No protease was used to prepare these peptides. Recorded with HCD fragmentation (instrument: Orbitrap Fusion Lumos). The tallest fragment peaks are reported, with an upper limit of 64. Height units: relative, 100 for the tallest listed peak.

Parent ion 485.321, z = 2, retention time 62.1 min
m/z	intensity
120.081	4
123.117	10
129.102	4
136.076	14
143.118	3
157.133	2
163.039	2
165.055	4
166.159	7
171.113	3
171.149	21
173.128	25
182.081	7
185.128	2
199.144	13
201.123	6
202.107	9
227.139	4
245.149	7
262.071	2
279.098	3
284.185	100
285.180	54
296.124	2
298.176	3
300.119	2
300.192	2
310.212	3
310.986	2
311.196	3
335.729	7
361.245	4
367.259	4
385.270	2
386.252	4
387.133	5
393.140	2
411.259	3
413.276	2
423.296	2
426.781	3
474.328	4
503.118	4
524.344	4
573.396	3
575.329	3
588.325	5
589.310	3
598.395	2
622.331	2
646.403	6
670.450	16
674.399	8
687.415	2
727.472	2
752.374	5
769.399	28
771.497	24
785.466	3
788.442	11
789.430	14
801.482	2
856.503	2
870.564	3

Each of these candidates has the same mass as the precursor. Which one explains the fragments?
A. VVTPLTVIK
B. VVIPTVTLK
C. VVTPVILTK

Option C, VVTPVILTK.

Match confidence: firm, 99%
Fragment annotation: 361.245 y3; 474.328 y4; 573.396 y5; 670.450 y6; 335.729 y6++; 771.497 y7; 386.252 y7++; 870.564 y8; 199.144 b2; 300.192 b3; 129.102 y1-H2O; 426.781 y8-H2O++; 171.149 a2; 298.176 int VTP; 310.212 int PVI; 411.259 int TPVI; 423.296 int PVIL; 524.344 int PVILT
Another precursor seems to contribute: SIFRAVNY/2 at m/z 485.26, with 182.081 y1; 201.123 b2; 296.124 y2; 575.329 b5; 622.331 y5; 674.399 b6; 769.399 y6; 788.442 b7